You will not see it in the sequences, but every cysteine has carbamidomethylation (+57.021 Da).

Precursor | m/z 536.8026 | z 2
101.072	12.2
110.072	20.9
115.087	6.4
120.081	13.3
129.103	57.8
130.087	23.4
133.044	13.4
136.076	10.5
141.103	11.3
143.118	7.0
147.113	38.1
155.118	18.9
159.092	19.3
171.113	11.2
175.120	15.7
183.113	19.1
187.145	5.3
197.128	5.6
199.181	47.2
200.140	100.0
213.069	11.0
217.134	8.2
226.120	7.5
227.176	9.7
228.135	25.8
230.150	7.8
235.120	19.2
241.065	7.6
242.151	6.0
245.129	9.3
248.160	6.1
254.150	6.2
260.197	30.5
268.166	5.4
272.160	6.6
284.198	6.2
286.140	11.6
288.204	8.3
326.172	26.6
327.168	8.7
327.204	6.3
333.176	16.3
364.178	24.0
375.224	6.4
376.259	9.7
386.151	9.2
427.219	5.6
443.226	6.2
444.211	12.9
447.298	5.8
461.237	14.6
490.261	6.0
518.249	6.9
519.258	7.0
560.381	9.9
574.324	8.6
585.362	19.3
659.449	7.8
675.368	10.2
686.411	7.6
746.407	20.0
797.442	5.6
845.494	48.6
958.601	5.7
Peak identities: 147.11 -> y1 +K | 333.18 -> y3 +GE | 461.24 -> y4 +Q | 574.32 -> y5 +I | 675.37 -> y6 +T | 746.41 -> y7 +A | 228.14 -> b2 +NI | 327.20 -> b3 +V | 129.10 -> y1-H2O | 130.09 -> y1-NH3 | 443.23 -> y4-H2O | 444.21 -> y4-NH3 | 200.14 -> a2 | 254.15 -> internal VAT-H2O | 272.16 -> internal VAT | 284.20 -> internal IVA | 101.07 -> immonium Q
Possible peptides: {"NIVATIQGEK": 0.99}
Modifications: none; Theoretical neutral mass: 1071.5924 Da; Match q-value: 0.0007; From protein: UPF0047 domain-containing protein (NCU09013, Q7S0S0); Position in protein: 220-229; Protein's organism: Neurospora crassa; Stretches of unproven order: N1-I2, G8-E9

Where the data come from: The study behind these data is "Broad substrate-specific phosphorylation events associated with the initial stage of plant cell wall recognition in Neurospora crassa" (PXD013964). Species: Neurospora crassa. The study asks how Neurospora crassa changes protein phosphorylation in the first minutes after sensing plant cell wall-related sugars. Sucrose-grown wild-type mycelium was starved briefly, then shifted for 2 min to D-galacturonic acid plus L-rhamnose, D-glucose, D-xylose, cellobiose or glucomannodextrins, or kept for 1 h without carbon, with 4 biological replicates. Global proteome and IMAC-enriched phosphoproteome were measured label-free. Sample details: strain: FGSC 2489; genotype: wild type; medium: Vogel's salts, pre-grown on 2% sucrose; treatment: cellobiose; dose: 0.5%; time: 2 minute. Protease used: trypsin. Which instrument? Q Exactive.